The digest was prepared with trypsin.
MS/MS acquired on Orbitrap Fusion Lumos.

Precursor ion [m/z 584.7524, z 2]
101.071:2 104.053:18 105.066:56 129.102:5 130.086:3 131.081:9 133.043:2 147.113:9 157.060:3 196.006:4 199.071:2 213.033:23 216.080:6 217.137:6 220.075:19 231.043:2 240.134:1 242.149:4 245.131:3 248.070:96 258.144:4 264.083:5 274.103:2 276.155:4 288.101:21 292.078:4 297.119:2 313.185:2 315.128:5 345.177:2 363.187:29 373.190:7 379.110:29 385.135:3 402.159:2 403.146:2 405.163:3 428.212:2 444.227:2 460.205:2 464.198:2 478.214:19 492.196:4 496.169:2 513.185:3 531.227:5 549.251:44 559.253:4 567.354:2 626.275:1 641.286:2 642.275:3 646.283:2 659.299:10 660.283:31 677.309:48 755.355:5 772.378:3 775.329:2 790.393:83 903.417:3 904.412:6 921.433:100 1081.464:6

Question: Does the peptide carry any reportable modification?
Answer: Modified: yes (carbamidomethylation on C2).

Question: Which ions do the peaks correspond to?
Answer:
mz,ion
921.433,y8
248.070,b2
790.393,y7
677.309,y6
549.251,y5
660.283,y6-NH3
363.187,y3
379.110,b3
478.214,y4
220.075,a2
104.053,imm M
659.299,y6-H2O
147.113,y1
373.190,internal MLQ
217.137,internal ML-CO
1081.464,y9
904.412,y8-NH3
264.083,internal C[Carbamidomethyl]M-CO
315.128,internal QAD
129.102,y1-H2O
242.149,internal LQ
292.078,internal C[Carbamidomethyl]M
258.144,y2-H2O
276.155,y2
492.196,b4
772.378,y7-H2O
130.086,y1-NH3
245.131,internal ML
405.163,internal C[Carbamidomethyl]ML
903.417,y8-H2O
101.071,imm Q
428.212,internal LQAD
133.043,imm C(cam)
274.103,internal ADS
460.205,y4-H2O
444.227,internal MLQA
313.185,internal LQA
402.159,internal QADS
464.198,a4
403.146,internal ADSE
345.177,y3-H2O

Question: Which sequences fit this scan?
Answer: SC[Carbamidomethyl]MLQADSEK, probability 99%

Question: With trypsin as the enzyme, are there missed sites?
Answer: Missed cleavages: none.

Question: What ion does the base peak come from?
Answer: Assignment for m/z 921.433: y8, i.e. the last 8 residues (MLQADSEK), charge 1+.